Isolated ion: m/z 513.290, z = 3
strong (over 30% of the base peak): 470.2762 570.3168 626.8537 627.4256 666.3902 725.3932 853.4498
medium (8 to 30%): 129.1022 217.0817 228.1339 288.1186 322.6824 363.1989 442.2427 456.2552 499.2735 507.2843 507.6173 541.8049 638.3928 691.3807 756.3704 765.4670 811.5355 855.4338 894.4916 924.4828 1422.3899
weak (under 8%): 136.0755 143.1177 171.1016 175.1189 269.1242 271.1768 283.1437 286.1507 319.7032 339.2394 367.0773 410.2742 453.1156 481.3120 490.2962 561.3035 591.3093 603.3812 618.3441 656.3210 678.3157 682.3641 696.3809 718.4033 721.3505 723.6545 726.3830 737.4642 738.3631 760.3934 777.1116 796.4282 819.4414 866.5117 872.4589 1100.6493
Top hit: ERLGPLVEQGRQR (99%)
Explained intensity: 43%
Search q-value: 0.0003
Protein's organism: Mus musculus
Neutral mass: 1536.848 Da
Matched peaks: 175.1189 -> y1, 269.1242 -> b2-NH3, 286.1507 -> b2, 322.6824 -> y5^2, 456.2552 -> b4, 470.2762 -> y12^3, 499.2735 -> y4-NH3, 507.2843 -> precursor-H2O^3, 507.6173 -> precursor-NH3^3, 541.8049 -> y9^2, 561.3035 -> y10-H2O^2, 570.3168 -> y10^2, 618.3441 -> b11^2, 626.8537 -> y11^2, 638.3928 -> a6, 666.3902 -> b6, 682.3641 -> b12^2, 737.4642 -> a7, 756.3704 -> y6-NH3, 765.4670 -> b7, 855.4338 -> y7-NH3, 866.5117 -> a8, 872.4589 -> y7, 894.4916 -> b8

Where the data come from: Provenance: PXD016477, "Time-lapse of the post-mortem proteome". In terms of species, the sample is from Mus musculus. Sample conditions: strain: CBB6F1; material: mandible (dentary); genotype: wild type; treatment: post-mortem at 21 °C; time: 24 h post-mortem. Proteins were cut into peptides with trypsin. Measured on Q Exactive.